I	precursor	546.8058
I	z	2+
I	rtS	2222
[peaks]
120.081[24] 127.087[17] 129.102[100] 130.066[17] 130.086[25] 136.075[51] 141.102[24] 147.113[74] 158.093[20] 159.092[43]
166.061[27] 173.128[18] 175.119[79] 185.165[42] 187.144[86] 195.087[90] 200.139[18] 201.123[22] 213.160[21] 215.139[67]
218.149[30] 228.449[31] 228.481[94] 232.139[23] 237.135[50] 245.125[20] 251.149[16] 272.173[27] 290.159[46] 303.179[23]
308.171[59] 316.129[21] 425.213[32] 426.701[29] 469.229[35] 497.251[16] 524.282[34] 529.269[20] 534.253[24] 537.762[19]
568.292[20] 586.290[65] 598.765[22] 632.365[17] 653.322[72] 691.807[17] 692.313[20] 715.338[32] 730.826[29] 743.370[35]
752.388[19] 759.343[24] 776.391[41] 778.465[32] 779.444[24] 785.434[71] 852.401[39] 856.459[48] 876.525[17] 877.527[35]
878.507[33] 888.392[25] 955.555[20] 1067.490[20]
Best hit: HGIPLEEVAK, 99%
PTMs: none; Theoretical neutral mass: 1091.5975 Da; Precursor mass error: -0.4 ppm; Bonds covered: 5 of 9
Ions assigned: 147.113 y1, 218.149 y2, 785.434 y7, 195.087 b2, 308.171 b3, 776.391 b7, 129.102 y1-H2O, 130.086 y1-NH3, 200.139 y2-H2O, 201.123 y2-NH3, 290.159 b3-H2O, 469.229 internal PLEE
Probable second peptide in the scan: AAIWESQHEGPEGAR/3 at m/z 546.59, with 175.119 y1, 303.179 y3, 529.269 y5, 586.290 y6, 715.338 y7, 1067.490 y10

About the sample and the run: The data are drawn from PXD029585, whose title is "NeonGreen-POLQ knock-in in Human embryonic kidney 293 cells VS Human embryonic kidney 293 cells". The analysed material came from Homo sapiens. Nuclear extracts (5 mg) immunoprecipitated with mNeonGreen-Trap magnetic agarose beads, on-bead trypsin/LysC digestion, C18 StageTip desalting; label-free nanoLC-MS/MS on Orbitrap Exploris 480. Sample conditions: strain: HEK-293T; material: nuclear extract; extract: mNeonGreen-Trap immunoprecipitation. Proteins were subjected to digestion with trypsin. The fragmentation method was HCD, and the measurements were made on Orbitrap Exploris 480.